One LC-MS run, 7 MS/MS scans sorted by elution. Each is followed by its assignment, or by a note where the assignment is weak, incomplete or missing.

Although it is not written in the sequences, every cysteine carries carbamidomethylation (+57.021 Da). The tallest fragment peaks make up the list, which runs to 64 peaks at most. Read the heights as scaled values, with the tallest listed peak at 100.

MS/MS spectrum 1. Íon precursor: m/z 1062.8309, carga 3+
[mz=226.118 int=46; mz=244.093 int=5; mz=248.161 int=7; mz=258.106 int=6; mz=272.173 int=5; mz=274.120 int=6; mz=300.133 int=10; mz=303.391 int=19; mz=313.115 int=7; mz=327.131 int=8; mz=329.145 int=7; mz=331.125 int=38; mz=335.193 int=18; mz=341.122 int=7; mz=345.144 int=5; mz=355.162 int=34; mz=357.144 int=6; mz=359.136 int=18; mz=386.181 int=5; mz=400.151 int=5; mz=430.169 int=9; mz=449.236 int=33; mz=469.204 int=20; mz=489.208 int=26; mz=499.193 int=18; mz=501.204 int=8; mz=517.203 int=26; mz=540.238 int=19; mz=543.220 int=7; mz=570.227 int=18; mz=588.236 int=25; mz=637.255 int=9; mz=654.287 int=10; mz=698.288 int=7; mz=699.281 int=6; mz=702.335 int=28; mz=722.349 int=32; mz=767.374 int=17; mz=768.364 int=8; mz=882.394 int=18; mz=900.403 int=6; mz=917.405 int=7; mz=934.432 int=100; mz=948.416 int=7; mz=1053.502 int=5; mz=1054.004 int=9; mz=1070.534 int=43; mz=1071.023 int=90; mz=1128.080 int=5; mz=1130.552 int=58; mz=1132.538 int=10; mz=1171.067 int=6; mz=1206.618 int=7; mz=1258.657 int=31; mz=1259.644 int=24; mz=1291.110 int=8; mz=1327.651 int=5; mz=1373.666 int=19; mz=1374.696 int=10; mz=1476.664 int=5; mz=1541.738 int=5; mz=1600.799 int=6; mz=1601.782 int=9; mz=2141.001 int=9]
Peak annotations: {"934.432": "y8", "1071.023": "y19(2+)", "1130.552": "y10", "226.118": "int. PQ", "331.125": "b4", "355.162": "int. PQE", "449.236": "y4", "722.349": "y6", "1258.657": "y11", "489.208": "a5", "517.203": "b5", "588.236": "b6", "1373.666": "y12", "359.136": "int. GDW", "570.227": "b6-H2O", "335.193": "y3", "499.193": "b5-H2O", "2141.001": "y19", "430.169": "int. AGDW", "1291.110": "y23-NH3(2+)", "327.131": "int. QES-H2O", "329.145": "int. AQE", "917.405": "y8-NH3", "248.161": "y2", "313.115": "b4-H2O", "698.288": "b7-H2O", "1171.067": "y21(2+)", "699.281": "b7-NH3", "274.120": "int. CL", "1600.799": "y14", "244.093": "int. AGD", "1476.664": "y26-H2O(2+)", "386.181": "int. WAQ", "345.144": "int. QES"}
Assignment: SAGDWAQESLPQEN(+0.98)ANIDKPVPDCLNSTK picked at isotope +1
Confidence: possible
Close rivals: SAGDWAQESLPQENAN(+0.98)IDKPVPDCLNSTK picked at isotope +1 [unlikely]; SAGDWAQESLPQ(+0.98)ENANIDKPVPDCLNSTK picked at isotope +1 [unlikely]

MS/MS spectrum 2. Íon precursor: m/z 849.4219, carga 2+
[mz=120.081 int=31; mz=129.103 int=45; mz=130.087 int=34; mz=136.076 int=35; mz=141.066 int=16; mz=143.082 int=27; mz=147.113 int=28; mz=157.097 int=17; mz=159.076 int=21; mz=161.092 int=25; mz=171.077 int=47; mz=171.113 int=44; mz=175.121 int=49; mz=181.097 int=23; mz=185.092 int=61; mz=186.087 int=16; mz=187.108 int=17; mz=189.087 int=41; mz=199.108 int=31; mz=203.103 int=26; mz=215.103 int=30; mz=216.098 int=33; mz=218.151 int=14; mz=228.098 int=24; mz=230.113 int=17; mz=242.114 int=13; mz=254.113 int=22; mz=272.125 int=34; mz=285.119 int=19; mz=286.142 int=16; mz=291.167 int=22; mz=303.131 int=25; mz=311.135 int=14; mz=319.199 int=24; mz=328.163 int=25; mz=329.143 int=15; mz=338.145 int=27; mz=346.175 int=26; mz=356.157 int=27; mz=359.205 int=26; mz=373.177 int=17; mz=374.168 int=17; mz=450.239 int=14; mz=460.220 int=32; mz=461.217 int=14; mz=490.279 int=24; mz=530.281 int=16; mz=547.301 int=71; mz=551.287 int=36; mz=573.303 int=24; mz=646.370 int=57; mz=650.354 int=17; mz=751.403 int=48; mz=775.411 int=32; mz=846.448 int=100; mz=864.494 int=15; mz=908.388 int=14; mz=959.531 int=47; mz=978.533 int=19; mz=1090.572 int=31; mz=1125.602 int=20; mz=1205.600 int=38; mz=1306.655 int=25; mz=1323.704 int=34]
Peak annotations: {"846.448": "y8", "547.301": "y5", "646.370": "y6", "175.121": "y1", "959.531": "y9", "171.077": "b2-H2O", "189.087": "b2", "1205.600": "y11", "272.125": "b3-H2O", "775.411": "y7", "1090.572": "y10", "120.081": "imm(F)", "161.092": "a2", "1306.655": "y12", "490.279": "y4", "373.177": "b4-H2O", "286.142": "int. EVG"}
Assignment: STTTTDMIAEVGPAFR picked at isotope +1
Confidence: confident
Chemical formula: C72H117N19O26S
Calculated mass: 1695.8138 Da
Explained intensity: 37%
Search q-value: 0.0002

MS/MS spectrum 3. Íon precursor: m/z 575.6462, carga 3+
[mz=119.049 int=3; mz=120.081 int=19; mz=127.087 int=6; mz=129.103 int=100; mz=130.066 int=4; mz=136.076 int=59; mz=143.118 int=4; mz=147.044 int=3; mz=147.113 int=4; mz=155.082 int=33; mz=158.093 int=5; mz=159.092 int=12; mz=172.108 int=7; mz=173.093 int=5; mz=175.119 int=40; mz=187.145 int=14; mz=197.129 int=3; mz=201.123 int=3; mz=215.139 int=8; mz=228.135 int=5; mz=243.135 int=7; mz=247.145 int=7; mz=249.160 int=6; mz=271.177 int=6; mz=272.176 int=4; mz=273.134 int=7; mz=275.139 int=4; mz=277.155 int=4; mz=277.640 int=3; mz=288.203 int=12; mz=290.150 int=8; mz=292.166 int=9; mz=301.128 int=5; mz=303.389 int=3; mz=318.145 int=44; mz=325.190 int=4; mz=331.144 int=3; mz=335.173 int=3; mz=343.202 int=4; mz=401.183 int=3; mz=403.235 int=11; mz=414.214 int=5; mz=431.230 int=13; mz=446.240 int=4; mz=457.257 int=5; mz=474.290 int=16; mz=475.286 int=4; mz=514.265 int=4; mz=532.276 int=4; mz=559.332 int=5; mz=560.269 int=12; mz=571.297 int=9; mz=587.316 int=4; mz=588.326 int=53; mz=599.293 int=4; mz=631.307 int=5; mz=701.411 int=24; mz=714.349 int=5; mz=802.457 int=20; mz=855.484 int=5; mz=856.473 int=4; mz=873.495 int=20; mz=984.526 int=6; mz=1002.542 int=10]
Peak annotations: {"136.076": "imm(Y)", "588.326": "y4", "318.145": "int. PGY", "175.119": "y1", "155.082": "int. PG", "701.411": "y5", "873.495": "y7", "802.457": "y6", "187.145": "int. TL-CO", "431.230": "int. PGYL", "560.269": "int. PGYLE", "288.203": "y2", "159.092": "imm(W)", "1002.542": "y8", "571.297": "y4-NH3", "292.166": "b2", "215.139": "int. TL", "243.135": "int. LE", "273.134": "int. NW-CO", "249.160": "int. YL-CO", "127.087": "int. PG-CO", "984.526": "y8-H2O", "271.177": "y2-NH3", "228.135": "int. LN", "158.093": "y1-NH3", "301.128": "int. NW", "855.484": "y7-H2O", "631.307": "int. PGYLEA", "173.093": "int. AT", "414.214": "int. LNW", "457.257": "y3-NH3", "446.240": "b4", "275.139": "b2-NH3", "856.473": "y7-NH3", "277.155": "int. YL", "197.129": "int. TL-H2O"}
Assignment: YKPGYLEATLNWLR picked at isotope +1
Confidence: confident
Chemical formula: C82H122N20O21
Calculated mass: 1722.9093 Da
Explained intensity: 67%
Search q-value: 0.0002

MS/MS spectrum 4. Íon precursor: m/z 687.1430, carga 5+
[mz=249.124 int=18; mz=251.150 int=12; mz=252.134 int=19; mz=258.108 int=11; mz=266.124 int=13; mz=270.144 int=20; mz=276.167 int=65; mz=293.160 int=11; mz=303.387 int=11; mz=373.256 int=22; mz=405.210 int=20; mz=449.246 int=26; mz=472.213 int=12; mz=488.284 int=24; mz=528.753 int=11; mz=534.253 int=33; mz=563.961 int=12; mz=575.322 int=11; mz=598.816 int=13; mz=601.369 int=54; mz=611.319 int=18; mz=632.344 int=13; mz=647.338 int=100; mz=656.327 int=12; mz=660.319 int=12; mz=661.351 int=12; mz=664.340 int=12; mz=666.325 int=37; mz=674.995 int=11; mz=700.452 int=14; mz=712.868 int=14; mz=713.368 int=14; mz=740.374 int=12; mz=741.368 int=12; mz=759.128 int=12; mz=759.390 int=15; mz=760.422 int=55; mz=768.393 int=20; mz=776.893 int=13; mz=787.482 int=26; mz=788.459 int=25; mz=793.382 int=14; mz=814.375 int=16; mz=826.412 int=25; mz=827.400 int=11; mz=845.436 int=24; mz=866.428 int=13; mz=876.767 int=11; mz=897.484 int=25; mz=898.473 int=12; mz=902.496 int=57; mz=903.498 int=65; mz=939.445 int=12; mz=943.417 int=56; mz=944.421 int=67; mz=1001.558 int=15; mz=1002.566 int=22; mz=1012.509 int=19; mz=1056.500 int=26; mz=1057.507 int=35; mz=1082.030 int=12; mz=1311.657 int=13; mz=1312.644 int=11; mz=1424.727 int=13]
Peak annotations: {"647.338": "y5", "276.167": "y2", "760.422": "y6", "534.253": "y4", "449.246": "y7(2+)", "897.484": "y7", "845.436": "y14(2+)", "405.210": "y3", "270.144": "a3", "768.393": "y13-NH3(2+)", "1012.509": "y8", "759.390": "y20(3+)", "713.368": "y12(2+) 13C", "712.868": "y12(2+)", "1424.727": "y12", "1311.657": "y11", "598.816": "y10(2+)", "776.893": "y13(2+)", "563.961": "y14(3+)", "664.340": "y17(3+)", "656.327": "y11(2+)", "1082.030": "y19(2+)", "876.767": "y24(3+)"}
Assignment: AEPTALGYHGSALGDSTLHQLDALDHLLEETR picked at isotope +1
Confidence: confident
Chemical formula: C148H232N42O52
Calculated mass: 3429.6801 Da
Explained intensity: 39%
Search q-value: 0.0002

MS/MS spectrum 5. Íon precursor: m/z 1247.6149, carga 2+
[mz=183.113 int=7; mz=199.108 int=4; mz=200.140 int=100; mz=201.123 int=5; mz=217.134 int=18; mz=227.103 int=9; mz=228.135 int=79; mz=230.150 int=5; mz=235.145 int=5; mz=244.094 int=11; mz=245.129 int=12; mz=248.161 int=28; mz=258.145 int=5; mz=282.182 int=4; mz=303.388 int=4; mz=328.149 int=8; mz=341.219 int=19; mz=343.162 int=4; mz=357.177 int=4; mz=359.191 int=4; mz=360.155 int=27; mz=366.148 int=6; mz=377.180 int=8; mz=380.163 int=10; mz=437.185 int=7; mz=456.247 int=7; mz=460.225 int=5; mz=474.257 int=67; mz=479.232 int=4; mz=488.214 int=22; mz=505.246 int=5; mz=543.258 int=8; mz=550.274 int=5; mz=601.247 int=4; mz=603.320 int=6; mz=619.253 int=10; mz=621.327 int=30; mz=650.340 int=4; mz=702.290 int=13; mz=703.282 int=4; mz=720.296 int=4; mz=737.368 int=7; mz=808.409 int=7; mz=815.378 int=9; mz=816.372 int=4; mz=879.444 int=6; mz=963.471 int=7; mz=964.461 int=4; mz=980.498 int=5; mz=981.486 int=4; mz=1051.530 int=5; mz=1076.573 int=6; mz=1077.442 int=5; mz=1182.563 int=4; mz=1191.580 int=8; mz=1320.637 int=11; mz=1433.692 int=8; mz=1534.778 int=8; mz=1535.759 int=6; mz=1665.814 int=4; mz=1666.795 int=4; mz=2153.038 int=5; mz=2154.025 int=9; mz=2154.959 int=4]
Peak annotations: {"200.140": "a2", "228.135": "b2", "474.257": "y4", "621.327": "y5", "248.161": "y2", "360.155": "int. PFD", "488.214": "int. PFDQ", "341.219": "b3", "217.134": "int. PF-CO", "245.129": "int. PF", "244.094": "int. DQ", "1320.637": "y11", "619.253": "int. PFDQM", "227.103": "int. PE", "2154.025": "y18 13C", "1433.692": "y12", "328.149": "int. PET", "1191.580": "y10", "1534.778": "y13", "963.471": "y8", "456.247": "y4-H2O", "603.320": "y5-H2O", "1076.573": "y9", "230.150": "y2-H2O", "2153.038": "y18", "343.162": "int. DLN", "357.177": "int. LNE", "1665.814": "y14", "359.191": "y3-H2O", "199.108": "int. PE-CO"}
Assignment: NIIPFDQMTIEDLNEVFPETK picked at isotope +1
Confidence: likely
Close rivals: NIIPFDQ(+0.98)MTIEDLNEVFPETK [unlikely]
The 1 Da shift has two readings: isotope or deamidation.

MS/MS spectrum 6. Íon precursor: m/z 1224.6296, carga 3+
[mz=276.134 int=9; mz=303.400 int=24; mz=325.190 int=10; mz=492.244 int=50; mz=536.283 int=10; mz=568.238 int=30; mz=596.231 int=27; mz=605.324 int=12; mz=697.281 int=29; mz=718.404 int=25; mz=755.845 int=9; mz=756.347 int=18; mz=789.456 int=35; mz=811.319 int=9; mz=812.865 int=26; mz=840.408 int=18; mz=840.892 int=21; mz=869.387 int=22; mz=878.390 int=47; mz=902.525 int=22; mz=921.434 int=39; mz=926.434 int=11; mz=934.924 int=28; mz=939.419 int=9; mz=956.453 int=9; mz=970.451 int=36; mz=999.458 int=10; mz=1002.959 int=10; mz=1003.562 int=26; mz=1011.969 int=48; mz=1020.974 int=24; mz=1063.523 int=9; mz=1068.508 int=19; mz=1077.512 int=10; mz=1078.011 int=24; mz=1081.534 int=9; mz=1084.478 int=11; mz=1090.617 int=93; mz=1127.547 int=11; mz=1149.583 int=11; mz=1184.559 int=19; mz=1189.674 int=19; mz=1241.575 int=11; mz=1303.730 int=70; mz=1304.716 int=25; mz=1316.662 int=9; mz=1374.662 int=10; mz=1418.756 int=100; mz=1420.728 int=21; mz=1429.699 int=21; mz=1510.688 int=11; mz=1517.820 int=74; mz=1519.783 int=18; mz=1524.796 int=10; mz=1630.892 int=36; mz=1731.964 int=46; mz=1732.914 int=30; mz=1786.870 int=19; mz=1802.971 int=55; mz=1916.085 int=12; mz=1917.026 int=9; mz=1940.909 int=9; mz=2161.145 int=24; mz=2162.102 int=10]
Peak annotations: {"1418.756": "y13", "1090.617": "y10", "1517.820": "y14", "1303.730": "y12", "1802.971": "y17", "492.244": "y4", "1011.969": "b19-H2O(2+)", "878.390": "b16(2+)", "1731.964": "y16", "970.451": "b18(2+)", "1630.892": "y15", "789.456": "y7", "568.238": "a5", "697.281": "b6", "934.924": "b17(2+)", "596.231": "b5", "812.865": "b15(2+)", "1003.562": "y9", "718.404": "y6", "2161.145": "y21", "1078.011": "b20(2+) 13C", "1020.974": "b19(2+)", "869.387": "b16-H2O(2+)", "902.525": "y8", "1184.559": "b22(2+)", "1189.674": "y11", "1068.508": "b20-H2O(2+)", "756.347": "b13(2+) 13C", "1916.085": "y18", "605.324": "y5", "1510.688": "b13", "926.434": "b17-NH3(2+)", "1241.575": "b23(2+)", "1084.478": "b9-H2O", "1077.512": "b20(2+)", "939.419": "b8", "755.845": "b13(2+)", "811.319": "b7"}
Assignment: VEDDHTNKYGTLHGGMIATLVDNVSTLALISTER picked at isotope +1
Confidence: confident
Chemical formula: C157H256N44O55S
Calculated mass: 3669.8308 Da
Explained intensity: 75%
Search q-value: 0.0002

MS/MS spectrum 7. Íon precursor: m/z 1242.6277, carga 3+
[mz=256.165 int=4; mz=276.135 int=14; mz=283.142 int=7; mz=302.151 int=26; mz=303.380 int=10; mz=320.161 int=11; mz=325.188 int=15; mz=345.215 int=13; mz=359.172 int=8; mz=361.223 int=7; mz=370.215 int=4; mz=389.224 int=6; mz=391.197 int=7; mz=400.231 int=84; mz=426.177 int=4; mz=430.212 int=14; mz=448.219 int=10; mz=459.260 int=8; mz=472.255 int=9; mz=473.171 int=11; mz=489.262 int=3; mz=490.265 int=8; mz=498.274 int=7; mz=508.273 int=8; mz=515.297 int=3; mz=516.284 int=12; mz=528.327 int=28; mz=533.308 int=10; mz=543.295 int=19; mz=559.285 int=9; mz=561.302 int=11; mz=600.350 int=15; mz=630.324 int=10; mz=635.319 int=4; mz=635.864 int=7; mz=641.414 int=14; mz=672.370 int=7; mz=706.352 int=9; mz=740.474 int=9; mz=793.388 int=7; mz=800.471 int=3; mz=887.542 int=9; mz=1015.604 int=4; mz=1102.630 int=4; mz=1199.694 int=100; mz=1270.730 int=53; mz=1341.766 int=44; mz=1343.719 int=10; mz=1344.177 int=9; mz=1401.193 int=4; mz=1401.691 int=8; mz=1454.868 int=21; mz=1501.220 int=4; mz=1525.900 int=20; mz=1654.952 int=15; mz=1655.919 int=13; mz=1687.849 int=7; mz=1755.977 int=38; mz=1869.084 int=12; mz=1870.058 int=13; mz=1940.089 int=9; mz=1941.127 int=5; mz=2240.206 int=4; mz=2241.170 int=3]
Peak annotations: {"1199.694": "y10", "400.231": "y3", "1270.730": "y11", "1341.766": "y12", "1755.977": "y16", "528.327": "y4", "302.151": "b3-H2O", "1454.868": "y13", "1525.900": "y14", "543.295": "b6-H2O", "1654.952": "y15", "600.350": "y10(2+)", "276.135": "int. QF", "641.414": "y5", "430.212": "b5-H2O", "1869.084": "y17", "561.302": "b6", "320.161": "b3", "448.219": "b5", "533.308": "a6", "1940.089": "y18", "887.542": "y7", "706.352": "b7-H2O", "740.474": "y6", "559.285": "int. PSQFV", "1401.691": "y26(2+) 13C", "672.370": "int. PSQFVL", "635.864": "y11(2+)", "793.388": "b8-H2O", "391.197": "b4", "256.165": "int. ALA", "1401.193": "y26(2+)", "1015.604": "y8", "1102.630": "y9", "2240.206": "y21"}
Assignment: ATFAGLYSLDMGEEGDQAITEALAAPSQFVLKPQR picked at isotope +1
Confidence: likely
Close rivals: ATFAGLYSLDMGEEGDQ(+0.98)AITEALAAPSQFVLKPQR [unlikely]
The 1 Da shift has two readings: isotope or deamidation.

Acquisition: The analysed material came from Felis catus. Sample conditions: material: brain tissue; health: healthy. Digestion of the proteins employed trypsin. Fragmentation: HCD; instrument: Q Exactive HF.